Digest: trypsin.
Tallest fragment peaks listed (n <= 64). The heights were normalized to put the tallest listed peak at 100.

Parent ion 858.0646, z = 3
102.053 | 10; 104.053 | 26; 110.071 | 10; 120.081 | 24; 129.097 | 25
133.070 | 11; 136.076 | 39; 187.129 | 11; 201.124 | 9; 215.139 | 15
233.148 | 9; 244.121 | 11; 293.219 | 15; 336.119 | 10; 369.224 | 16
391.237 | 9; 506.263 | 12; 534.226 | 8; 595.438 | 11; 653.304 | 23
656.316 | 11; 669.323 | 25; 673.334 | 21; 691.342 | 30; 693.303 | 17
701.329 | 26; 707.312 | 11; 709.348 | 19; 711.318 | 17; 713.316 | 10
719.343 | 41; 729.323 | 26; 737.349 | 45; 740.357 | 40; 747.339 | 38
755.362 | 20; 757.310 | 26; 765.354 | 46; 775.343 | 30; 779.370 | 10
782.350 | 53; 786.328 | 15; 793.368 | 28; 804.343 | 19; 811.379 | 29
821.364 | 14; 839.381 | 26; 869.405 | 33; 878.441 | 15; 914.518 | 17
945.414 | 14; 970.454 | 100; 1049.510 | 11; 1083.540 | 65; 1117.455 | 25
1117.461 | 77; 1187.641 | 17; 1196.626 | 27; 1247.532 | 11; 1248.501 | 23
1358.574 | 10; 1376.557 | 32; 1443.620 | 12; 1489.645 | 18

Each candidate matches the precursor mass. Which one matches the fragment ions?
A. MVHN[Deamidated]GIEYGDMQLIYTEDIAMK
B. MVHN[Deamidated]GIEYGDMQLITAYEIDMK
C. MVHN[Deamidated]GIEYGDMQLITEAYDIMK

Final answer: C, MVHN[Deamidated]GIEYGDMQLITEAYDIMK. Ion types: b and y; matched: 10 for A, 12 for B and 15 for C.

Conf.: 90%
Fragment annotation: 970.45 y8, 1117.46 b10, 1083.54 y9, 782.35 b7, 740.36 y6, 136.08 imm Y, 869.41 y7, 1376.56 b12, 1196.63 y10, 104.05 imm M, 669.32 y5, 1248.50 b11, 653.30 b6, 1489.65 b13, 215.14 int(IT), 945.41 b8, 506.26 y4, 336.12 int(YGD), 110.07 imm H, 391.24 y3